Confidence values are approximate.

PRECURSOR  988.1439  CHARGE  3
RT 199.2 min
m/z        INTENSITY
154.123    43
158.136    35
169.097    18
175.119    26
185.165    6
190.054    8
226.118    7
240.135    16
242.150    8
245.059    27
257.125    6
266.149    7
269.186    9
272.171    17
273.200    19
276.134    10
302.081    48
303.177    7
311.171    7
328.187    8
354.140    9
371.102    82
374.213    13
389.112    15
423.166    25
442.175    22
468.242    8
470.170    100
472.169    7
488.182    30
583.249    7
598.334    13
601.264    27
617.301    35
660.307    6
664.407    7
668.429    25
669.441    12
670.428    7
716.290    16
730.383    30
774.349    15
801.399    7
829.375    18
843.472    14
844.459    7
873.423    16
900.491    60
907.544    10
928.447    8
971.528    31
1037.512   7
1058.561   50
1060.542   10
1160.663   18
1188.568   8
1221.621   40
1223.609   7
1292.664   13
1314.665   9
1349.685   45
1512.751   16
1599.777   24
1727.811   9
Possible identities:
#1 MDGSVLDIVSAFQSYGAYSAGLINEAQR (99%)
Elemental formula: C129H200N34O44S; Calculated monoisotopic mass: 2961.4178 Da; Bond coverage: 14 of 27; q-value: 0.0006; Source protein: dihydroxy-acid dehydratase (CHLRE_03g206600v5, A8IX80); Residues: 200-227
Fragment matches:
mz,ion
175.119,y1
303.177,y2
374.213,y3
617.301,y5
730.383,y6
843.472,y7
900.491,y8
971.528,y9
1058.561,y10
1221.621,y11
1292.664,y12
1349.685,y13
1512.751,y14
1599.777,y15
242.150,int AGL
328.187,int VLD

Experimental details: Sample species: Chlamydomonas reinhardtii. Sample conditions: material: cells; extract: N-terminal peptides enriched by strong cation exchange; mix: wild type (light label) and metacaspase mutant (heavy label). Proteins were subjected to digestion with trypsin. Instrument: Q Exactive HF (fragmentation by HCD).